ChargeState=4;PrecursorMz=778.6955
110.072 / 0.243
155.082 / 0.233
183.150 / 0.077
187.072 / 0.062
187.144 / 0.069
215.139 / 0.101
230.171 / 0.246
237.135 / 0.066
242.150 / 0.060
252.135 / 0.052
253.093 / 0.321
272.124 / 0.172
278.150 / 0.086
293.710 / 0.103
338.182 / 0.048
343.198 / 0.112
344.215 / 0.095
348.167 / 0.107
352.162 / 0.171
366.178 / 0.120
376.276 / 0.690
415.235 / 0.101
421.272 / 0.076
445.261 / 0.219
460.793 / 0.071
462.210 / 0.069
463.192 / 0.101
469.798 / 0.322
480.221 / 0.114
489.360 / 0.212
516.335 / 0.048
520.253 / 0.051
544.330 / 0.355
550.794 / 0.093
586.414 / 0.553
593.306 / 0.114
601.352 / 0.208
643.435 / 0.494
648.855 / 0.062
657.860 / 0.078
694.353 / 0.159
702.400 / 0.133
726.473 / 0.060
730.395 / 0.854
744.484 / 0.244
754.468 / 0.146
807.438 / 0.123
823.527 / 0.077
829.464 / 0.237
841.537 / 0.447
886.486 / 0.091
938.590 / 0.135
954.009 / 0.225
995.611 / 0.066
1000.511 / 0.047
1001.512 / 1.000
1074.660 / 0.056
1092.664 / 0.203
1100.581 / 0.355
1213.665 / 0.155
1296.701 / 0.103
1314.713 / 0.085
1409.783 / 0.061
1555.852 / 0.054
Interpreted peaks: 110.072: imm(H); 155.082: int PG; 187.072: int GE; 187.144: int IT-CO; 215.139: int IT; 230.171: whole tag; 237.135: int VH; 242.150: int IQ; 252.135: int PGP; 253.093: int HD; 272.124: int VGD; 293.710: y3^2; 343.198: int TIQ; 344.215: b1; 352.162: int VHD; 366.178: int HDI; 376.276: y1; 421.272: y6^2; 445.261: b2; 460.793: y7-H2O^2; 469.798: y7^2; 480.221: int QVHD; 489.360: y2; 516.335: a3; 544.330: b3; 586.414: y3; 601.352: b4; 643.435: y4; 702.400: a5; 726.473: y5-H2O; 730.395: b5; 744.484: y5; 823.527: y6-H2O; 829.464: b6; 841.537: y6; 886.486: b7; 938.590: y7; 954.009: b16^2; 995.611: y8; 1001.512: b8; 1074.660: y9-H2O; 1092.664: y9; 1100.581: b9; 1213.665: b10; 1296.701: b11-H2O; 1314.713: b11; 1409.783: b12-H2O; 1555.852: b13
Best candidate: [TMT6plex]-NTVGEVGDVITIQVHDIPGPPTGPIK[TMT6plex] 99%
Modified residues: a TMT 6/10/11-plex tag on the N-terminus and a TMT 6/10/11-plex tag on K26; Formula: C134[13C]8H233N33[15N]2O42; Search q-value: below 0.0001; Source protein: Titin (Ttn, A2ASS6); Position in protein: 22931-22956; Taxon: Mus musculus; Neutral mass: 3110.753 Da

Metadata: The biological source of the sample is Mus musculus. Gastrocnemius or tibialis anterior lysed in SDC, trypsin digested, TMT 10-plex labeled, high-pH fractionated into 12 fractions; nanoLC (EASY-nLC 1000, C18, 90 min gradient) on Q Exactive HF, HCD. The sample: material: skeletal muscle. Protease used: trypsin. Instrument used: Q Exactive HF.